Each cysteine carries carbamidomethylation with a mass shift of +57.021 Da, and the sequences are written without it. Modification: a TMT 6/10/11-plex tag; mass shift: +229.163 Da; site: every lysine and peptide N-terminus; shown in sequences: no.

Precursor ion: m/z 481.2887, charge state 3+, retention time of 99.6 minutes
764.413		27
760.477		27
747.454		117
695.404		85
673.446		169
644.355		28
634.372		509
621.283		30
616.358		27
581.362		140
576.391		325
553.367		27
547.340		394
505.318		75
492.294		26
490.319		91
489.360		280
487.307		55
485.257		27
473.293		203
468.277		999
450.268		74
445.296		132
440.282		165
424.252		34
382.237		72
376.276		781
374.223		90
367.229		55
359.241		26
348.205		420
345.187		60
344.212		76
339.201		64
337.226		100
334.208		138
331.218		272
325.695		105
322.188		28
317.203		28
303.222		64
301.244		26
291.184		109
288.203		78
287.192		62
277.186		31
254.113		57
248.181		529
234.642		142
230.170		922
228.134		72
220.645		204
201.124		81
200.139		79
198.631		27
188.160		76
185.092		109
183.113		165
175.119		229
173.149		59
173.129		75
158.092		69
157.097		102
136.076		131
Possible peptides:
1. THLNLSGNK (confidence 0.99)
Modified residues: only the fixed ones
Formula: C57[13C]8H110N16[15N]2O18
Monoisotopic mass: 1440.8455 Da
Mass error: -0.8 ppm
Bond coverage: 8 of 8
Cleavage: one end was not made by the enzyme
Explained peaks:
* 376.276 = y1
* 490.319 = y2
* 547.340 = y3
* 634.372 = y4
* 747.454 = y5
* 331.218 = b1
* 468.277 = b2
* 234.642 = b2 2+
* 581.362 = b3
* 291.184 = b3 2+
* 695.404 = b4
* 348.205 = b4 2+
* 473.293 = y2-NH3
* 616.358 = y4-H2O
* 450.268 = b2-H2O
* 339.201 = b4-H2O 2+
* 303.222 = a1
* 440.282 = a2
* 553.367 = a3
* 173.129 = internal LS-CO
* 183.113 = internal LS-H2O
* 200.139 = internal LN-CO
* 201.124 = internal LS
* 228.134 = internal LN
* 230.170 = whole tag

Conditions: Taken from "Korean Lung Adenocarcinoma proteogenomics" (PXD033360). Source species: Homo sapiens. Experimental condition: material: lung tissue; clinical group: never-smoker lung adenocarcinoma without EGFR or ALK alteration; extract: tryptic peptides, high-pH reversed-phase fraction, global proteome; fraction: 14. Digestion was done with trypsin. Note that the data were acquired on Q Exactive with HCD fragmentation.